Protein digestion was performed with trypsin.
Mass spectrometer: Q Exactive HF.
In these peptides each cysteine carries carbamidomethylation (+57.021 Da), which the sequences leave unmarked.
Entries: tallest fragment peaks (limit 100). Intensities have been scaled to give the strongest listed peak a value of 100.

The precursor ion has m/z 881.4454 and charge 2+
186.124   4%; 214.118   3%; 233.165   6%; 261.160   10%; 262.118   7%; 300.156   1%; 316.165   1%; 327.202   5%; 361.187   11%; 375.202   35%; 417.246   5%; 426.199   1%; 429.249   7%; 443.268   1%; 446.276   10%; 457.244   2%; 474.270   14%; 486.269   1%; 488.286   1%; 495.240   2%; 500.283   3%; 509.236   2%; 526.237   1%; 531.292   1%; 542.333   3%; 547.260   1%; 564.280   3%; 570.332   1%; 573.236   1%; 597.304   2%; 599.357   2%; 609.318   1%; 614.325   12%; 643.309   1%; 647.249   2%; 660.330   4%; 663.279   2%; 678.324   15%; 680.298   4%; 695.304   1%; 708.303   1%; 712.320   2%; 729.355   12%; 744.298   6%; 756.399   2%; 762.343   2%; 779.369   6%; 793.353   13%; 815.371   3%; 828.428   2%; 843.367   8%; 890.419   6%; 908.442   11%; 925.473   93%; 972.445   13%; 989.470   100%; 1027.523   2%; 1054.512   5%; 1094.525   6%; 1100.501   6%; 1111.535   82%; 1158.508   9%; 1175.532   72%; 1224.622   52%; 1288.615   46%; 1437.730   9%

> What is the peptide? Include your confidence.
IFNVLGEPVDNM(ox)GNVK
Assignment confidence: almost certain, 99%

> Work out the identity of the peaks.
y(4) 417.246, y(5) 564.280, y(6) 678.324, y(7) 793.353, y(9) 989.470, y(9)++ 495.240, y(11) 1175.532, y(12) 1288.615, b(2) 261.160, b(3) 375.202, b(4) 474.270, y(5)-CH4SO 500.283, y(6)-CH4SO 614.325, y(7)-CH4SO 729.355, y(9)-CH4SO 925.473, y(9)-NH3 972.445, y(10)-CH4SO 1054.512, y(10)-H2O 1100.501, y(11)-CH4SO 1111.535, y(11)-NH3 1158.508, y(12)-CH4SO 1224.622, y(14)-CH4SO 1437.730, b(4)-NH3 457.244, b(5)-NH3 570.332, b(7)-NH3 756.399, a(2) 233.165, a(4) 446.276, int NV-CO 186.124, int NV 214.118, int FN 262.118, int LGE 300.156, int NVL 327.202, int FNV 361.187, int PVDN 426.199, int PVDNM(ox) 573.236

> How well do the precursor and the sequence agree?
Theory gives m/z 881.4456; the error is then -0.3 ppm.

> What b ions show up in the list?
b2, b3 and b4.

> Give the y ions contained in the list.
y4, y5, y6, y7, y9, y11 and y12.